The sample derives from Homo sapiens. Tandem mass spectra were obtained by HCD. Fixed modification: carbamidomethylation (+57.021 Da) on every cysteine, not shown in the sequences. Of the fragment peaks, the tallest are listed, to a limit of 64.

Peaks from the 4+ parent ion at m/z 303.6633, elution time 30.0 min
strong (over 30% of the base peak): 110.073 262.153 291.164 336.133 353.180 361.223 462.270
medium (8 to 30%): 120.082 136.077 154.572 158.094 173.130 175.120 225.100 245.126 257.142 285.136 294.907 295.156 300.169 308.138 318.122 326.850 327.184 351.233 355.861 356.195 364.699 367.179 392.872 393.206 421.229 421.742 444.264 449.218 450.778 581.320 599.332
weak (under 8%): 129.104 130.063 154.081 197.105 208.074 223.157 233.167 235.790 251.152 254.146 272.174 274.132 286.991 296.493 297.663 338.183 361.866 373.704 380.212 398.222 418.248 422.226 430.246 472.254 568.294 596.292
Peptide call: QSHLFHTVSR
Chance of being right: 99%
Chemical formula: C53H82N18O15 | Precursor mass error: +2.8 ppm | Share of listed intensity explained: 60% | Bonds covered: 8 of 9 | Residues whose order the peaks leave open: S2-H3
Labelled peaks: y1 (175.120), y2 (262.153), y3 (361.223), y4 (462.270), y5 (599.332), y5 2+ (300.169), y6 2+ (373.704), y7 2+ (430.246), y9 3+ (361.866), y1-NH3 (158.094), y2-NH3 (245.126), y4-H2O (444.264), y5-H2O (581.320), y5-H2O 2+ (291.164), y6-H2O 2+ (364.699), b3-NH3 (336.133), b4-NH3 (449.218), b5-NH3 (596.292), b6-NH3 2+ (367.179), internal SH-CO (197.105), internal HL-CO (223.157), internal SH (225.100), internal HL (251.152), internal FH-CO (257.142), internal FH (285.136), internal SHL (338.183), internal HLF (398.222), H immonium (110.073), F immonium (120.082)